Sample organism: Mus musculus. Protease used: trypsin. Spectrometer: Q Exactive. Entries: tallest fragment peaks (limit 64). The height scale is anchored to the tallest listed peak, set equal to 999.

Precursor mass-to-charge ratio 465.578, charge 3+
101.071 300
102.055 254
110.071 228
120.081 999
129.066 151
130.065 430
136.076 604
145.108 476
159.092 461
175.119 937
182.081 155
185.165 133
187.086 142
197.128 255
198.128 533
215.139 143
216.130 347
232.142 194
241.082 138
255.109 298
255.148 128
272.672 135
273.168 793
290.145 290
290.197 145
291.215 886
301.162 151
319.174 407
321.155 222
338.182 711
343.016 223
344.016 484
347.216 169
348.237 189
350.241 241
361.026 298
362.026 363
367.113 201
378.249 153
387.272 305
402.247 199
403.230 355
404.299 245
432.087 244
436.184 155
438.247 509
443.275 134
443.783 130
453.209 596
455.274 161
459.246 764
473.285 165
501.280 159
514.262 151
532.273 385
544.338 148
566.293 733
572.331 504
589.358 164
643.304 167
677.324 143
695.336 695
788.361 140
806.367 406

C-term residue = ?
Residue: tyrosine (Y).

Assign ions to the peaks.
ion	m/z
y_1 +Y	182.081
y_2 +R	338.182
y_3 +D	453.209
y_4 +I	566.293
y_5 +E	695.336
b_1 +[+144.1021]-Q	273.168
b_2 +W	459.246
b_3 +L	572.331
y_2-NH3	321.155
y_3-NH3	436.184
y_5-H2O	677.324
y_6-NH3	806.367
a_3	544.338
internal EIDR	514.262
imm(Q)	101.071
imm(E)	102.055
imm(Y)	136.076
imm(W)	159.092
whole tag	145.108

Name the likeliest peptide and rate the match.
[+144.1021]-QWLQEIDRY
Confidence in the match: 99%

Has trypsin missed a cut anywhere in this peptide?
Missed cleavages: 1; C-terminal to R8.

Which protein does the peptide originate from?
Ras-related protein Rab-1A (Rab1a, P62821), residues 104 to 112; it is shared, with other genes numbering 1.